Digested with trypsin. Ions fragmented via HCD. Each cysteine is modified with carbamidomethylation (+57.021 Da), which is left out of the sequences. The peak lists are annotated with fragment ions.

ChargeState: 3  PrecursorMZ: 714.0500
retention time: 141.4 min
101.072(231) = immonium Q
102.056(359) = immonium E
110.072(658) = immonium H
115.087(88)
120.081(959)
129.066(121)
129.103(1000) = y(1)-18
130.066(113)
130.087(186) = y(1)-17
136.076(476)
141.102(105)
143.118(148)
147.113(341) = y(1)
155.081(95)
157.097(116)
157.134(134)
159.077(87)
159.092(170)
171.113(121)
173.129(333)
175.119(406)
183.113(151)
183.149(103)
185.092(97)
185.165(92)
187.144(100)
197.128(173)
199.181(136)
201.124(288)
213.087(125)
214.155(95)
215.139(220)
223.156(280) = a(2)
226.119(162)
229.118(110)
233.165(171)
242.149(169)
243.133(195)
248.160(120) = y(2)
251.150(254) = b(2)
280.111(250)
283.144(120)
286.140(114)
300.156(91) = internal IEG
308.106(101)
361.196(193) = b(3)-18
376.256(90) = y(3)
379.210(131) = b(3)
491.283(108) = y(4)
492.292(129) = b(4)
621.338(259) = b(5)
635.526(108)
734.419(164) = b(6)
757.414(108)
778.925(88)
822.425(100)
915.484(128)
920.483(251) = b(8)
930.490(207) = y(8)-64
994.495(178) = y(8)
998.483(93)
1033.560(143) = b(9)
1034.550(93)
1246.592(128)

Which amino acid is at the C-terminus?
Residue: lysine (K).

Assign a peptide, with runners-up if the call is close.
HLQIEIEGLIDQM(ox)IDKTK, confident, 99%

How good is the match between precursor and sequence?
theoretical_mz=714.0488; error=+1.7 ppm.

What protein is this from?
Protein diaphanous homolog 1 (DIAPH1, O60610), residues 456 to 473.